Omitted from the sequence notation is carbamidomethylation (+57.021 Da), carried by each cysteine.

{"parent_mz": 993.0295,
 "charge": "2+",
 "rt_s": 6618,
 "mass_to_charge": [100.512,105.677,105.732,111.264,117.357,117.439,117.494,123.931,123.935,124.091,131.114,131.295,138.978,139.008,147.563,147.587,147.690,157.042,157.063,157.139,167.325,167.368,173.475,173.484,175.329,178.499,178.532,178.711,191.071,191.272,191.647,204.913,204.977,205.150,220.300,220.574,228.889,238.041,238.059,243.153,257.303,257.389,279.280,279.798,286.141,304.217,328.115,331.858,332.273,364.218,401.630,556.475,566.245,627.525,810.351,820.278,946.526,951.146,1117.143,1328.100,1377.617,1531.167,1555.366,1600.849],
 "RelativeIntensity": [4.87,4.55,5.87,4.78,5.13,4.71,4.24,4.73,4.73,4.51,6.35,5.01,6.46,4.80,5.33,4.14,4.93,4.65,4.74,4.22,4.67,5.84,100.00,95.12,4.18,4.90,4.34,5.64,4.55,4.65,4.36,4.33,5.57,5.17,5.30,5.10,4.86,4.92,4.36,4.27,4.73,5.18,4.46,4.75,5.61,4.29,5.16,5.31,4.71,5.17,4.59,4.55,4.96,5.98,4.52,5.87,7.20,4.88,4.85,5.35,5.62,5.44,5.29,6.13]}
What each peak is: 946.53 y8, 1600.85 y14, 286.14 b3 +GDL
Candidates:
  GDLVPDDITIPM[Oxidation]VLETLK, probability 60%
  other, probability 40%
Precursor neutral mass: 1984.044 Da

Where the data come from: The origin of the sample is Nitratidesulfovibrio vulgaris str. Hildenborough. Recorded for this sample: strain: Hildenborough DSM 644; material: whole cell pellet; treatment: no sulfamethoxazole; dose: 0 µM; medium: hydrogen, acetate, sulfate; time: day 31, late stationary phase; extract: tryptic digest of crude extract. Digest: trypsin. Acquired on Orbitrap Fusion with HCD.